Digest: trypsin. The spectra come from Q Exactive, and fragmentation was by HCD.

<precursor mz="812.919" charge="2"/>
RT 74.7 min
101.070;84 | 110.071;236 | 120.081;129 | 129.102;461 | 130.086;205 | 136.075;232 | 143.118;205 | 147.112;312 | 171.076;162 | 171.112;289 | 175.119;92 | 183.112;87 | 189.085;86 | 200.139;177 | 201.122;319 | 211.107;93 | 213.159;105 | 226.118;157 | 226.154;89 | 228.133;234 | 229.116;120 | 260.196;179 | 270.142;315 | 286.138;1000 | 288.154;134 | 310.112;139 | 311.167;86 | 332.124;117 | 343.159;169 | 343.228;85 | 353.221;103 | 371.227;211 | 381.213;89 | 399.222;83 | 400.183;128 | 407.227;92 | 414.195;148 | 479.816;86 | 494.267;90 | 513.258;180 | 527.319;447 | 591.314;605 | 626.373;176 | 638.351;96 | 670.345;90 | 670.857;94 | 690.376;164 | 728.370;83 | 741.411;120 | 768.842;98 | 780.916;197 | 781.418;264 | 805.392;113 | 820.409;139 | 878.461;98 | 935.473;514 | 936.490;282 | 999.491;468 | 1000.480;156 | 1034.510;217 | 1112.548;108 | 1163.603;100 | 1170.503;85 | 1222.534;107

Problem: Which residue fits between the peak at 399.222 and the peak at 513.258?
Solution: The gap amounts to 114.036; the matching residue is asparagine (N) at residue mass 114.043.

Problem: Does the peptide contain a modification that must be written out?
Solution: Yes; oxidation on M13.

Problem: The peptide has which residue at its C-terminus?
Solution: K, that is, lysine.

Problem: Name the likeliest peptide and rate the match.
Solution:
  VADINIGHDVPSM(+15.99)LK, 99%

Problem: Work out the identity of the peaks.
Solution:
Imm-H: 110.07
y1-18: 129.10
y1-17: 130.09
a2: 143.12
y1: 147.11
b2: 171.11
IN-28 internal: 200.14
DI-28 internal: 201.12
IN internal: 228.13
DI internal: 229.12
y2: 260.20
b3: 286.14
GHD internal: 310.11
PSM(+15.99) internal: 332.12
DIN internal: 343.16
a4: 371.23
b4-18: 381.21
b4: 399.22
y3: 407.23
ADIN internal: 414.20
y4: 494.27
b5: 513.26
y5-64: 527.32
y5: 591.31
y12-64^2+: 638.35
y12^2+: 670.35
y6: 690.38
y7-64: 741.41
precursor-64^2+: 780.92
precursor-64^2+ iso1: 781.42
y7: 805.39
b9: 935.47
y9: 999.49
b10: 1034.51

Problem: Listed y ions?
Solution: y1, y2, y3, y4, y5, y6, y7, y9 and y12.

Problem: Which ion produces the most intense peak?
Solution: Assignment for m/z 286.138: b3, i.e. the first 3 residues (VAD), charge 1+.

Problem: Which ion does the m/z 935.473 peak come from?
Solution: It is b9 at m/z 935.473: the first 9 residues (VADINIGHD), charge 1+.